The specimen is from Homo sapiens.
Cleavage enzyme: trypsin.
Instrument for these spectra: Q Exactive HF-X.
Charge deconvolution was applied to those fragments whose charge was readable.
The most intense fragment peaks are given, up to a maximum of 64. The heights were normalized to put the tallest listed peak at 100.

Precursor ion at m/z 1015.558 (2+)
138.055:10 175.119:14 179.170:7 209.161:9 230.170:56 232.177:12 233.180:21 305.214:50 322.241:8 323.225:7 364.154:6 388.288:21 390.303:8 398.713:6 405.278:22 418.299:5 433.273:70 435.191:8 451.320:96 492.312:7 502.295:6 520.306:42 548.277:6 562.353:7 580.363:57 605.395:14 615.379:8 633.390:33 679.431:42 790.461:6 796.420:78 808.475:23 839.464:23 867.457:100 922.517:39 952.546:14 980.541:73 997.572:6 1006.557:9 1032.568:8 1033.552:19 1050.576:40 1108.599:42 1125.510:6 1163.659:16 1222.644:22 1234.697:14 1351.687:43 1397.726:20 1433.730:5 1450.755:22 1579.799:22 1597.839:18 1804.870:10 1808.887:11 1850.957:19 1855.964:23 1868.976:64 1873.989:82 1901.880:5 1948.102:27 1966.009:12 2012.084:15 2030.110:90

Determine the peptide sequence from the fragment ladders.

The precursor m/z of 1015.558 at charge 2+ translates to a neutral mass of 2029.101 Da.

y ladder (C-terminus first), start = water + proton (19.018):
y1 451.320: +432.302 = K(+304.21)
y2 580.363: +129.043 = E
y3 679.431: +99.068 = V
y4 808.475: +129.044 = E
y5 922.517: +114.042 = N
y6 1050.576: +128.059 = Q
y7 1163.659: +113.083 = L/I
y8 1234.697: +71.038 = A
y9 1397.726: +163.029 = M(+31.99)
y11 1597.839: +200.113 = possibly L/I + S, or T + V
MH+ exceeds the last y ion by 432.27, corresponding to Q with the terminal +304.21

Starting from a proton (1.007), the b series reads from the N-terminus:
b1 433.273: +432.266 = Q with the terminal +304.21
b2 520.306: +87.033 = S
b3 633.390: +113.084 = L/I
b4 796.420: +163.030 = M(+31.99)
b5 867.457: +71.037 = A
b6 980.541: +113.084 = L/I
b7 1108.599: +128.058 = Q
b8 1222.644: +114.045 = N
b9 1351.687: +129.043 = E
b10 1450.755: +99.068 = V
b11 1579.799: +129.044 = E
Interval from the last b ion to the full peptide (MH+ less H2O): 432.30 = K(+304.21)

(tmtpro)-QSIM(diox)AIQNEVEK(tmtpro) matches; calculated mass 2029.101 Da. Telling L from I takes more than these masses.

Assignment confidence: probable, 90%
Assigned peaks: 867.457 (b5) | 451.320 (y1) | 2030.110 (precursor) | 796.420 (b4) | 980.541 (b6) | 433.273 (b1) | 580.363 (y2) | 305.214 (whole tag) | 1351.687 (b9) | 679.431 (y3) | 520.306 (b2) | 1108.599 (b7) | 1050.576 (y6) | 922.517 (y5) | 633.390 (b3) | 839.464 (a5) | 808.475 (y4) | 1450.755 (b10) | 405.278 (a1) | 1222.644 (b8) | 1579.799 (b11) | 1397.726 (y9) | 1033.552 (y6-NH3) | 1597.839 (y11) | 1163.659 (y7) | 605.395 (a3) | 952.546 (a6) | 1234.697 (y8) | 1006.557 (precursor-H2O^2+) | 1032.568 (y6-H2O) | 435.191 (int SIM(diox)A) | 615.379 (b3-H2O) | 562.353 (y2-H2O) | 492.312 (a2) | 364.154 (int SIM(diox)) | 790.461 (y4-H2O) | 502.295 (b2-H2O) | 1433.730 (b10-NH3)